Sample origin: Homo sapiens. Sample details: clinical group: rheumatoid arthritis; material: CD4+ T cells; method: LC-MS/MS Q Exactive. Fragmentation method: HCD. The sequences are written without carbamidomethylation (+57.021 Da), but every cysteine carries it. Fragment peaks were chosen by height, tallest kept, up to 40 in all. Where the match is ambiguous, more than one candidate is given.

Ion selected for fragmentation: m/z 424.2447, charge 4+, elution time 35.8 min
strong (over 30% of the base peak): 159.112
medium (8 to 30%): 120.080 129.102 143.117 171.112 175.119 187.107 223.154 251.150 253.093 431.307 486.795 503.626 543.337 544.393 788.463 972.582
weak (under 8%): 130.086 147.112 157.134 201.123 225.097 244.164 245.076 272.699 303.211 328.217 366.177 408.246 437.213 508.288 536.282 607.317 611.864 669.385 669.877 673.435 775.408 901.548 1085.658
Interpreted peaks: 175.12 is y1 +R | 303.21 is y2 +K | 431.31 is y3 +K | 544.39 is y4 +I | 272.70 is y4 2+ | 673.44 is y5 +E | 788.46 is y6 +D | 901.55 is y7 +L | 972.58 is y8 +A | 486.80 is y8 2+ | 1085.66 is y9 +L | 543.34 is y9 2+ | 611.86 is y10 2+ +H | 408.25 is y10 3+ | 669.39 is y11 2+ +D | 187.11 is b2 +SV | 328.22 is y5-H2O 2+ | 775.41 is b8-H2O | 159.11 is a2 | 143.12 is GI-CO internal | 171.11 is GI internal | 223.15 is HL-CO internal | 225.10 is DH-CO internal | 245.08 is DE internal | 251.15 is HL internal | 253.09 is DH internal | 366.18 is IDH internal | 437.21 is DHLA internal
Candidate: SVGIDHLALDEIKKR (0.99)
Chemical formula: C74H128N22O23
Precursor mass error: -1.5 ppm
Explained intensity: 78%
Protein match: Glyoxylate reductase/hydroxypyruvate reductase (GRHPR, Q9UBQ7)
Location: 82-96
Taxon: Homo sapiens
Precursor neutral mass: 1692.950 Da
Order not fixed by the main ion series: S1-V2, G3-I4